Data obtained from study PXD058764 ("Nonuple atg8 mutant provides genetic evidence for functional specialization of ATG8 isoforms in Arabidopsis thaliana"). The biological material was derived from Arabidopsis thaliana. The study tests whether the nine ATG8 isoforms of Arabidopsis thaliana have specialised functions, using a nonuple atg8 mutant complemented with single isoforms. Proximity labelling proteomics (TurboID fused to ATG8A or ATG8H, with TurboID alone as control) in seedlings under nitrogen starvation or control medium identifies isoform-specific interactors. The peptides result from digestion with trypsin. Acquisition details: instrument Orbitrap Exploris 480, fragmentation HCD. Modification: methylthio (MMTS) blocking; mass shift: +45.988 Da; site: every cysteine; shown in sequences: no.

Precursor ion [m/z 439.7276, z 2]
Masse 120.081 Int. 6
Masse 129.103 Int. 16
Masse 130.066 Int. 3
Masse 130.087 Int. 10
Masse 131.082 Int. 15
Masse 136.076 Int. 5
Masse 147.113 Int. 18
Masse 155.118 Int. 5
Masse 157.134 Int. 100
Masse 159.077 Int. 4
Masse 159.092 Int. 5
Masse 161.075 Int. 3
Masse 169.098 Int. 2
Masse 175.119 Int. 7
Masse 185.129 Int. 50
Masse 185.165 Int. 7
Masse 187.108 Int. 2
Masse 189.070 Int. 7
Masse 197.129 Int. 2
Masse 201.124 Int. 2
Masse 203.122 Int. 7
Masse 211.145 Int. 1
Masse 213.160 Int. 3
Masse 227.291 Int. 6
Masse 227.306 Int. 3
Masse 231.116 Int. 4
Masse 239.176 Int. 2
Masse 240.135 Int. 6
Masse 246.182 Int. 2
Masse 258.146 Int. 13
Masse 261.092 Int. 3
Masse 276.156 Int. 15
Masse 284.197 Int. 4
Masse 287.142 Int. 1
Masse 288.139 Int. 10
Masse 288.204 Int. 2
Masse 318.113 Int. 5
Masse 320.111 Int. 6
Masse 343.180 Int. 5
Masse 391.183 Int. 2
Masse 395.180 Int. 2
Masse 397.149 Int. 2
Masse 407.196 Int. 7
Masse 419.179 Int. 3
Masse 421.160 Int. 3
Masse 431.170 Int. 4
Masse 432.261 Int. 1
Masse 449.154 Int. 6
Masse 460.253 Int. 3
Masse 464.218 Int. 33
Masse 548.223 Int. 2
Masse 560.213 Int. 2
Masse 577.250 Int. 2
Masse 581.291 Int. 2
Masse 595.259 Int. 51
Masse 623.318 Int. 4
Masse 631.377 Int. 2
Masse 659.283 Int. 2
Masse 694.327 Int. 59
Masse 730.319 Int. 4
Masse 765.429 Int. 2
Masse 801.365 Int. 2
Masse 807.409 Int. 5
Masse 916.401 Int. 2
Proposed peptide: ALVMGMEK (prob. 99%)
Elemental formula: C37H67N9O11S2
Mass error: +0.6 ppm
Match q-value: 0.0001
Measured neutral mass: 877.441 Da
Fragment ions: y(1)+ (147.113) | y(2)+ (276.156) | y(3)+ (407.196) | y(4)+ (464.218) | y(5)+ (595.259) | y(6)+ (694.327) | y(7)+ (807.409) | b(2)+ (185.129) | b(3)+ (284.197) | y(1)-H2O+ (129.103) | y(1)-NH3+ (130.087) | y(2)-H2O+ (258.146) | y(5)-H2O+ (577.250) | a(2)+ (157.134) | int(MG-CO) (161.075) | int(LV-CO) (185.165) | int(MG) (189.070) | int(VM-CO) (203.122) | int(LV) (213.160) | int(VM) (231.116) | int(ME) (261.092) | int(VMG) (288.139) | int(GME) (318.113) | int(MGM) (320.111) | int(VMGM) (419.179) | int(MGME) (449.154)